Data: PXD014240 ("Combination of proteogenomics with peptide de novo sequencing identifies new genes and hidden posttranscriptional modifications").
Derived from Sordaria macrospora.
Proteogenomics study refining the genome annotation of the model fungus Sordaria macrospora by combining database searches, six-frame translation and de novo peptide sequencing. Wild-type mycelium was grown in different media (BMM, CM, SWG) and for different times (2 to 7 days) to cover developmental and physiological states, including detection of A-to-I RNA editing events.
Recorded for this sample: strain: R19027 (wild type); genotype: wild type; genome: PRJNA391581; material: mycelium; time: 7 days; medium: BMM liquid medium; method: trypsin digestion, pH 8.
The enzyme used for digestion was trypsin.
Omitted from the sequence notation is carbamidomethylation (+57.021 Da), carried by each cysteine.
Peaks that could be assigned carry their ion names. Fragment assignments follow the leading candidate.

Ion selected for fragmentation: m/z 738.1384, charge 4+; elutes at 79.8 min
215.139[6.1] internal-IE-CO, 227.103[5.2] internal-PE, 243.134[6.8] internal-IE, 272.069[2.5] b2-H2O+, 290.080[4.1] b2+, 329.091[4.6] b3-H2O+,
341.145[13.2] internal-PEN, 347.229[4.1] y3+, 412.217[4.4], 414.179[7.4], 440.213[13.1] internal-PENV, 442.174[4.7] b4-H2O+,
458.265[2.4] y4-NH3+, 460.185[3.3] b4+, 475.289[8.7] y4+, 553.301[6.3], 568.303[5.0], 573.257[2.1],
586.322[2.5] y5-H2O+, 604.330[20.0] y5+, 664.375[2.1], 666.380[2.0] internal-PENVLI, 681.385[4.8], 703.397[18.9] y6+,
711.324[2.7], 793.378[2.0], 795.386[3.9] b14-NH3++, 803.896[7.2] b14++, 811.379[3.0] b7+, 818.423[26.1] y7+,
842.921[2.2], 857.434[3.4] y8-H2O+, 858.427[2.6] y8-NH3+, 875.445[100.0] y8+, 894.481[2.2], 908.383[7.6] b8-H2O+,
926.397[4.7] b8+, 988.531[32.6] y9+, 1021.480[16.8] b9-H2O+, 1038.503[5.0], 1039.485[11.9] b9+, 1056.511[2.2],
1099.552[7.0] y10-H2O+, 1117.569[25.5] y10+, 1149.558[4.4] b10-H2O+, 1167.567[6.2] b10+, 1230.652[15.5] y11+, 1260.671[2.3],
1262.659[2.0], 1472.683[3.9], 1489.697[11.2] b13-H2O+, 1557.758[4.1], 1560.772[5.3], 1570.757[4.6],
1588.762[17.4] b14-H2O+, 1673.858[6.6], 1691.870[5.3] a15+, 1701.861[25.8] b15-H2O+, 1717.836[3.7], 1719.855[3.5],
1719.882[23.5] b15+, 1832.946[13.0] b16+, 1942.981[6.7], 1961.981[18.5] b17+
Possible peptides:
- ECGIIHTDLKPENVLIEIGDVEQTVK, probability 0.99
Molecular formula: C128H213N33O44S
Calculated monoisotopic mass: 2948.5165 Da
Intensity explained: 85%
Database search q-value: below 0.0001
From protein: non-specific serine/threonine protein kinase (SMACR_01589, A0A8S8ZWW1)
Species: Sordaria macrospora